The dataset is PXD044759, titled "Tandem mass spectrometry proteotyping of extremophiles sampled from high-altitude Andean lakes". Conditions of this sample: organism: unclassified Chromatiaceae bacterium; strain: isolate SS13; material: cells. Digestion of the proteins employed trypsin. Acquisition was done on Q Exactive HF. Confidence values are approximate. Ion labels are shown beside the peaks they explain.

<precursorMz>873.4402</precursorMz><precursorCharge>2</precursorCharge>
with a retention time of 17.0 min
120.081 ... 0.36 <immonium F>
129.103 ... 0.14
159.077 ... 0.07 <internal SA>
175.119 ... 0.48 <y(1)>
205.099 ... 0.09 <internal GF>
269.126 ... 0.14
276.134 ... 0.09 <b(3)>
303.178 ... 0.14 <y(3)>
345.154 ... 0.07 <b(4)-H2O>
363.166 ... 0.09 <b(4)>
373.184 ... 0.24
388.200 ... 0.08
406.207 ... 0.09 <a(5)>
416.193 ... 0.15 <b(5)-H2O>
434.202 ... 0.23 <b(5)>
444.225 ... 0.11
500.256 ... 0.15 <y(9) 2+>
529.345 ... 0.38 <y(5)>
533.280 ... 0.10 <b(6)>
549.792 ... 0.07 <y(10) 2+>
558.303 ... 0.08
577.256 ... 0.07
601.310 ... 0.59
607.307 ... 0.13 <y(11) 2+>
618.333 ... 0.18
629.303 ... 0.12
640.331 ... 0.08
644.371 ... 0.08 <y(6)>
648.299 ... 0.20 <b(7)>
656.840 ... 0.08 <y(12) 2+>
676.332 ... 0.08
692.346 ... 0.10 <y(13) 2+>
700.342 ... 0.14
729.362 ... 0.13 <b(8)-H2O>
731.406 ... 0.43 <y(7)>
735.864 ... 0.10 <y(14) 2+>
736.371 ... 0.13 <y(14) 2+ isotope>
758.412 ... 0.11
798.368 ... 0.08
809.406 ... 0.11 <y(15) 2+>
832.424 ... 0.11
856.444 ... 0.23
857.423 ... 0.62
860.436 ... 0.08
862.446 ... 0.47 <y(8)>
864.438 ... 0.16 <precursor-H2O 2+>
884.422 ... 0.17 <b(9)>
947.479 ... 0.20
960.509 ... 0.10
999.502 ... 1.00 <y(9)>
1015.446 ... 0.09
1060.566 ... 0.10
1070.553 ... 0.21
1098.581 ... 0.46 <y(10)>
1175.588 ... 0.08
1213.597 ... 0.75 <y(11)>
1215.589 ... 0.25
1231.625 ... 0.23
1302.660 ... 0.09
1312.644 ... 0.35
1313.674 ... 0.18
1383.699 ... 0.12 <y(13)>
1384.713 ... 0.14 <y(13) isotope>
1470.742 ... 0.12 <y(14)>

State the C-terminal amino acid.
Arginine, i.e. R.

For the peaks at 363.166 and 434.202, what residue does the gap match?
They sit 71.036 apart, and that matches alanine (A) (residue mass 71.037).

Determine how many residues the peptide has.
Number of residues: 17.

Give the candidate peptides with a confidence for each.
1. AGFSAVDVHMSDILAGR | high, 98%

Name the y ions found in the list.
y1, y3, y5, y6, y7, y8, y9, y10, y11, y12, y13, y14 and y15.

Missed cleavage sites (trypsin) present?
It has none.

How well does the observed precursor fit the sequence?
Since the calculated m/z is 873.4356, the error works out to +5.3 ppm.

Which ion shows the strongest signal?
The ion y(9) accounts for m/z 999.502: the last 9 residues (HMSDILAGR), charge 1+.